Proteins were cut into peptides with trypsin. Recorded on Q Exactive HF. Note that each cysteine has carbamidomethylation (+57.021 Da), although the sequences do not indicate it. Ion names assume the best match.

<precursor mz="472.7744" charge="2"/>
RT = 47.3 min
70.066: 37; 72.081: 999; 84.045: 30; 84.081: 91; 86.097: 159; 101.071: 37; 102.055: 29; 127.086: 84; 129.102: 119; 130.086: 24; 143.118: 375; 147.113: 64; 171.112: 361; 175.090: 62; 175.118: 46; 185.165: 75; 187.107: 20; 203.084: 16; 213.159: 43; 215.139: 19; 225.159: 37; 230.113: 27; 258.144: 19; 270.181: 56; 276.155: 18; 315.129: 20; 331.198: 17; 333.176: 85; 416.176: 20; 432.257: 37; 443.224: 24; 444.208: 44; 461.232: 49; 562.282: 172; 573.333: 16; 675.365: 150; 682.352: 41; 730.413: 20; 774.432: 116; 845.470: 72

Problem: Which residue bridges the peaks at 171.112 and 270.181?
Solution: Subtraction gives 99.069, which matches the residue mass of valine (V) (99.068).

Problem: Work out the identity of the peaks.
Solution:
  147.11 y1 +K
  276.16 y2 +E
  333.18 y3 +G
  461.23 y4 +Q
  562.28 y5 +T
  675.37 y6 +L
  774.43 y7 +V
  845.47 y8 +A
  171.11 b2 +VA
  270.18 b3 +V
  129.10 y1-H2O
  130.09 y1-NH3
  258.14 y2-H2O
  443.22 y4-H2O
  444.21 y4-NH3
  143.12 a2
  185.17 VL-CO internal
  213.16 VL internal
  215.14 LT internal
  230.11 TQ internal
  315.13 QGE internal
  416.18 TQGE internal
  72.08 imm. V
  84.05 imm. E-H2O
  84.08 imm. K-NH3
  86.10 imm. L/I
  101.07 imm. Q
  102.06 imm. E

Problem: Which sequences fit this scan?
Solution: VAVLTQGEK - 99%

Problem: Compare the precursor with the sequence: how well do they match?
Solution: We calculate m/z 472.7742, so the error is +0.4 ppm.